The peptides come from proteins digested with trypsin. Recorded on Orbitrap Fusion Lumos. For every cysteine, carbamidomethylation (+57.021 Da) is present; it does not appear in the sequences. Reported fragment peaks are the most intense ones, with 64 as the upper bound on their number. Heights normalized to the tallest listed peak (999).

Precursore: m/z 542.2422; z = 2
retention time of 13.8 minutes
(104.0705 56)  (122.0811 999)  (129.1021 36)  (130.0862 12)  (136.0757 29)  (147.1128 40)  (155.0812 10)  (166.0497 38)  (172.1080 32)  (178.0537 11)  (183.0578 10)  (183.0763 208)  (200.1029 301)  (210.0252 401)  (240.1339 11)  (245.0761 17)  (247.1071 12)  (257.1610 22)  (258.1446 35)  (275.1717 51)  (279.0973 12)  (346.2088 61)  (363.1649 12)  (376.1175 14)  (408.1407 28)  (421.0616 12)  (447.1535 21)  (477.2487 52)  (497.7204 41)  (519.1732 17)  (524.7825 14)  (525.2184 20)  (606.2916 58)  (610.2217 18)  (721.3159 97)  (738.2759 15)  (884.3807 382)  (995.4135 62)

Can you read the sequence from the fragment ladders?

Neutral precursor mass: 1082.470 Da, from m/z 542.2422 at charge 2+.

We read the y series from the C-terminus, starting from water plus a proton (19.018):
y1 147.1128: +128.0950 = K
y2 275.1717: +128.0589 = Q
y3 346.2088: +71.0371 = A
y4 477.2487: +131.0399 = M
y5 606.2916: +129.0429 = E
y6 721.3159: +115.0243 = D
y7 884.3807: +163.0648 = Y
Delta mass, final y ion to intact peptide (MH+): 199.10 = perhaps A + Q (order unknown)

Start at 1.007 (a proton) and follow the b series from the N-terminus:
b2 200.1029: +199.0956 = perhaps A + Q (order unknown)
b3 363.1649: +163.0620 = Y
b ion 738.2759: +375.1110 = an unassigned stretch
Remaining mass between the last b ion and MH+ - H2O: 327.19 = an unassigned stretch

Result: (199.0956 Da)YDEMAQK, incomplete where a mass is shown.

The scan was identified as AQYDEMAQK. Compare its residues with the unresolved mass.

AQ weighs 199.096, for the gap of 199.0956.
The peptide's calculated mass is 1082.470 Da.

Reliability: very strong
Marked peaks: 147.11 y(1) | 275.17 y(2) | 346.21 y(3) | 477.25 y(4) | 606.29 y(5) | 721.32 y(6) | 884.38 y(7) | 200.10 b(2) | 363.16 b(3) | 738.28 b(6) | 129.10 y(1)-18 | 130.09 y(1)-17 | 257.16 y(2)-18 | 258.14 y(2)-17 | 995.41 y(8)-17 | 497.72 y(8)-18^2 | 183.08 b(2)-17 | 172.11 a(2) | 245.08 internal-DE | 279.10 internal-YD | 376.12 internal-DEM | 408.14 internal-YDE | 447.15 internal-DEMA | 136.08 imm(Y)